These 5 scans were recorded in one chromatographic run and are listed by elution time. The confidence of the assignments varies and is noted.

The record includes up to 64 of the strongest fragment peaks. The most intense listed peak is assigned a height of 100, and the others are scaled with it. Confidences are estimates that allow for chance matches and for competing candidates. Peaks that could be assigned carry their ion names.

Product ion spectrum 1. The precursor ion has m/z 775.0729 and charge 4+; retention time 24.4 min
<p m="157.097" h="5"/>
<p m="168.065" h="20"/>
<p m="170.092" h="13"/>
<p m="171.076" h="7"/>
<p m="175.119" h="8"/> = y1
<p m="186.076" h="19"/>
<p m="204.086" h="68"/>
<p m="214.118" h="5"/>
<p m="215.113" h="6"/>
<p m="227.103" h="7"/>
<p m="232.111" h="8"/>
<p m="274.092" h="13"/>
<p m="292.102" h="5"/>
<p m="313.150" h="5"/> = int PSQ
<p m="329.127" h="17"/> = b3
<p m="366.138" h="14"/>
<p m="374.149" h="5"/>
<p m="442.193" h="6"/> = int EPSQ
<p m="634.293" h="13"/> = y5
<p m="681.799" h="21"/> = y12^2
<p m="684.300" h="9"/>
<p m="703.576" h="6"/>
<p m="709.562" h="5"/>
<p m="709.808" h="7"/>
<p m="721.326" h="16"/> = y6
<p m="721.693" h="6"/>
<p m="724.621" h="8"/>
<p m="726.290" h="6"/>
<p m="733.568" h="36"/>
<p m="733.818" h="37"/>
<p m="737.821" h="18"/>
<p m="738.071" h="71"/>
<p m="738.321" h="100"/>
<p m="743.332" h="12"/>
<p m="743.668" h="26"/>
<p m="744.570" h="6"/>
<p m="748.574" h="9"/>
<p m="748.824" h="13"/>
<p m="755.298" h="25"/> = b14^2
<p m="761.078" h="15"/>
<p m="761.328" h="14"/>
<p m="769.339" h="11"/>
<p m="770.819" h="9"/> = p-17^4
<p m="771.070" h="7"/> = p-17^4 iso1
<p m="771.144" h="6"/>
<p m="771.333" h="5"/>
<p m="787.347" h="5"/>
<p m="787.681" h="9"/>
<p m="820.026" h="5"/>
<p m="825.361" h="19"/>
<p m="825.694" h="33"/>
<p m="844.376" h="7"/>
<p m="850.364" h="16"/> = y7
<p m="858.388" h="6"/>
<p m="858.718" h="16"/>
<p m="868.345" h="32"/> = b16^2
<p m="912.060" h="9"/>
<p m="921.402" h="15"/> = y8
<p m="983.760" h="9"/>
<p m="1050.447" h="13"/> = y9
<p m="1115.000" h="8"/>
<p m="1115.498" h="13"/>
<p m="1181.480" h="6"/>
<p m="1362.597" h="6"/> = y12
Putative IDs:
* C(cam)PAPGDTQHSEEAEPEPSQEAESGSWER (probable, 90%)
Elemental formula: C126H185N37O53S | Explained intensity: 21% | Cleavages seen: 9 of 27 | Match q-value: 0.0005 | Measured neutral mass: 3096.262 Da

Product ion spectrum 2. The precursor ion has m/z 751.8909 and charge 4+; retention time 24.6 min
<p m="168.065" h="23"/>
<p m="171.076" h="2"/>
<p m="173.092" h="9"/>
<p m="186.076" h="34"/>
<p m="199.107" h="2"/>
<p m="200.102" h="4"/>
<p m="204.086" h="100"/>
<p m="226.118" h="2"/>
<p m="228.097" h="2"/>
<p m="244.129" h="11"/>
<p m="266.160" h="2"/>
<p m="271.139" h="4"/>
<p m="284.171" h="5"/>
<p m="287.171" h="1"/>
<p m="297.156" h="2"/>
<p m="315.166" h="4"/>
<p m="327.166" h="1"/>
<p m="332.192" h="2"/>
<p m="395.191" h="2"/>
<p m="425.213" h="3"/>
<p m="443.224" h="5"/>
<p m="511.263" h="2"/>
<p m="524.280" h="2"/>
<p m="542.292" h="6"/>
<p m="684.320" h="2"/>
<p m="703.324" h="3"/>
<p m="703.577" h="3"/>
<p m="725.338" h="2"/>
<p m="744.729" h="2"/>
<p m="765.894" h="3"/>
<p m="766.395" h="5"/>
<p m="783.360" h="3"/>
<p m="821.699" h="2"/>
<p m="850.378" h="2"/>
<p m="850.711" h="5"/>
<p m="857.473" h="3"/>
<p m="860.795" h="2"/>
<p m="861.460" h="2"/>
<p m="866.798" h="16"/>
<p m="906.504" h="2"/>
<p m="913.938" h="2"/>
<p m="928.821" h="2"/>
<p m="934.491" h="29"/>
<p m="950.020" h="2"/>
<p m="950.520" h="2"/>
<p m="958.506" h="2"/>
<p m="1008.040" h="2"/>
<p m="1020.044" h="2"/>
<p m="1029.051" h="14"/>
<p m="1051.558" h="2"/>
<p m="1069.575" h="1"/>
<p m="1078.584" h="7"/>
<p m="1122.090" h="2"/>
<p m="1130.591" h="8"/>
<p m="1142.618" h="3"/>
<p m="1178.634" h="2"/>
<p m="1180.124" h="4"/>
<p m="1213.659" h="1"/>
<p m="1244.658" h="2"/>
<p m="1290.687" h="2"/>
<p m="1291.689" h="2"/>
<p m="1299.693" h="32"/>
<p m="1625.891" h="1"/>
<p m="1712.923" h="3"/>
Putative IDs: not identified
Measured neutral mass: 3003.534 Da

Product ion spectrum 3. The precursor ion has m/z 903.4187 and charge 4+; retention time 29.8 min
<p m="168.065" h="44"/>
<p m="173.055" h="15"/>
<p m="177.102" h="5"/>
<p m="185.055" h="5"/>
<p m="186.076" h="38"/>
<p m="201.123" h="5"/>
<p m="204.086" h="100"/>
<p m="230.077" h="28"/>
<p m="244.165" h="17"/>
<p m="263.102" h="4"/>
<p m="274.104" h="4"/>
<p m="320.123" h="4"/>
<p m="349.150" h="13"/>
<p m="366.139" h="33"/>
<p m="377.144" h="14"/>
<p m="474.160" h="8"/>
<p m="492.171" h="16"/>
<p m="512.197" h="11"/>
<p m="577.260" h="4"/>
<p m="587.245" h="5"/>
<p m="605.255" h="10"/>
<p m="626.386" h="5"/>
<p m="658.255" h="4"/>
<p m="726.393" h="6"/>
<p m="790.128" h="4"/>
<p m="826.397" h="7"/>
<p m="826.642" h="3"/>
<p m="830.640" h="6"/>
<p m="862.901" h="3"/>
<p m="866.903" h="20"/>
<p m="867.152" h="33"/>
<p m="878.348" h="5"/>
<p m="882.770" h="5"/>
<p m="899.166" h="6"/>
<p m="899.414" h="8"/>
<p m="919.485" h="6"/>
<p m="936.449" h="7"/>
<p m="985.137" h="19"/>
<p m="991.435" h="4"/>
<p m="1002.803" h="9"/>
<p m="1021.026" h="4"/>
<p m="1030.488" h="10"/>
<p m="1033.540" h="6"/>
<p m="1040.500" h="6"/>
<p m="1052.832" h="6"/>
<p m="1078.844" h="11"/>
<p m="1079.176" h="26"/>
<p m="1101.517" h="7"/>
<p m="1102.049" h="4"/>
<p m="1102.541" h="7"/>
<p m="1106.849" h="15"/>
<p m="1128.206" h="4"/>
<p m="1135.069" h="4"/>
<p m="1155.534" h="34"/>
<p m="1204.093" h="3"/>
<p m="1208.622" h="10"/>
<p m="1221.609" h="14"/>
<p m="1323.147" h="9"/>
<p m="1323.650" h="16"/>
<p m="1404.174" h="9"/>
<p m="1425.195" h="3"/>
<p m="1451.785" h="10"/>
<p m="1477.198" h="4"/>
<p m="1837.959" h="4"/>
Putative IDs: unknown
Measured neutral mass: 3609.646 Da

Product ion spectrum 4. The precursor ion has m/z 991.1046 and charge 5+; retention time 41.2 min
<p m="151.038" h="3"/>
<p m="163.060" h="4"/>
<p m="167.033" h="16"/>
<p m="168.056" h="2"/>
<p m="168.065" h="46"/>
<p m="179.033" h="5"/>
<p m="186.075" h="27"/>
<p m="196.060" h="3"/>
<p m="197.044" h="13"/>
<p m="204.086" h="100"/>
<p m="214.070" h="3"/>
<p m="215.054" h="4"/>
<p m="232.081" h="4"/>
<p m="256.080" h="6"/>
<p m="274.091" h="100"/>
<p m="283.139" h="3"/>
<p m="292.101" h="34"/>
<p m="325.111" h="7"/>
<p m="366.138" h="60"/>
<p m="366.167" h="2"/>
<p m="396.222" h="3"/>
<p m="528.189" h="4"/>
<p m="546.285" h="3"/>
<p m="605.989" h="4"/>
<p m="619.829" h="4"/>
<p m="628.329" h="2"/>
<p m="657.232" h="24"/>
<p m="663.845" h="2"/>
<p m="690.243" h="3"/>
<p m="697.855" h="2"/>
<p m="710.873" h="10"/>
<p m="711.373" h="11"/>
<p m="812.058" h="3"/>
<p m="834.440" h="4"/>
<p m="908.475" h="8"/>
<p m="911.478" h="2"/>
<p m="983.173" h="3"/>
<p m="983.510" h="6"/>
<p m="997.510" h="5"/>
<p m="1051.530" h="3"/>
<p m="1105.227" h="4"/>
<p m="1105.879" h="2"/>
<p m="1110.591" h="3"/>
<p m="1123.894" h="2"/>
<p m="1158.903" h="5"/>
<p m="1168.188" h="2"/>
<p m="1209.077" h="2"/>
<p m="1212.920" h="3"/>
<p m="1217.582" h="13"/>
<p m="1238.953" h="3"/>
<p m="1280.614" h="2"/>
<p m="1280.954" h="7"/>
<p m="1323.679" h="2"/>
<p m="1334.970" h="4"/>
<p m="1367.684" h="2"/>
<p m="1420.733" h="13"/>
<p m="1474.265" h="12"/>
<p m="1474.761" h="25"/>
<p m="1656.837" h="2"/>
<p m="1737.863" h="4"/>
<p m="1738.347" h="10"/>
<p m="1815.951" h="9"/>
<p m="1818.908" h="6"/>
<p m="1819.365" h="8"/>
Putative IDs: no peptide assigned
Measured neutral mass: 4950.487 Da

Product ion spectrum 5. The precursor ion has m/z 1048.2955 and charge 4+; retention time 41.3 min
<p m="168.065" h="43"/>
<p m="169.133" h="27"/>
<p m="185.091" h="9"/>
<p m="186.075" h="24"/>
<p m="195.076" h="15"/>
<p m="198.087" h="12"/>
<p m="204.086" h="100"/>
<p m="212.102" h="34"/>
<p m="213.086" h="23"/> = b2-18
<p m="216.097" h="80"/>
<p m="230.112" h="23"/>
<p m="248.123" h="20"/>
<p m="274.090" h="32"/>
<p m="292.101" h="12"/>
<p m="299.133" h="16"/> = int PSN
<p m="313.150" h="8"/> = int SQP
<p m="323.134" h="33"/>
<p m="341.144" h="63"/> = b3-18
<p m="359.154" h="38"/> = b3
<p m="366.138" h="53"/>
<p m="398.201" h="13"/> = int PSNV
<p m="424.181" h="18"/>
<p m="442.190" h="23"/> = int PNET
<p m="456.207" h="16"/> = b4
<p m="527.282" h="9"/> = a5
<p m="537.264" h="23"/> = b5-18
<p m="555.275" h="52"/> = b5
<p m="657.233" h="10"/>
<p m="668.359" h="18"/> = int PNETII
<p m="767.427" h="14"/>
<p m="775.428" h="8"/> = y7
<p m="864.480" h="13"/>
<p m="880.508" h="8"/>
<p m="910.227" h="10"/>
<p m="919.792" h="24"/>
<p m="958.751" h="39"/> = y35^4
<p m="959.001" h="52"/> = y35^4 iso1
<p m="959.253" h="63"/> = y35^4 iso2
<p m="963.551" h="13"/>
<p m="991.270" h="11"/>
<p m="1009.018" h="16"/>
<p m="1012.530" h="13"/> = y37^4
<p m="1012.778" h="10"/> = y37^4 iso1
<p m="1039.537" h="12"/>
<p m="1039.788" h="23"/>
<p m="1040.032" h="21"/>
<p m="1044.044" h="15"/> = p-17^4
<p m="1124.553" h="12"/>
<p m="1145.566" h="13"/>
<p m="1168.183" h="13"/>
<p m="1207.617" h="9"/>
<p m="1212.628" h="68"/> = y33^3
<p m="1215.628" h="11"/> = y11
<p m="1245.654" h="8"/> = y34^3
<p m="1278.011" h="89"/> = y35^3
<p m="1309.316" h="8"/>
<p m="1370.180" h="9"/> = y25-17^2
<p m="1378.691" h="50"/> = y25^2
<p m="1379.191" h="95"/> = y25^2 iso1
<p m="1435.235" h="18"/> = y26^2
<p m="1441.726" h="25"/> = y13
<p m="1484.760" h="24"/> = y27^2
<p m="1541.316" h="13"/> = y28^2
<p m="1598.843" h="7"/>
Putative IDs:
* (ac)-TSQPVPNETIIVLPSNVINFSQAEKPEPTNQGQDSLKK (probable, 90%)
Elemental formula: C183H297N49O63 | Explained intensity: 54% | Cleavages seen: 11 of 37 | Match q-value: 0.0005 | Measured neutral mass: 4189.153 Da

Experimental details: Digestion was done with trypsin. Method used for fragmentation: HCD.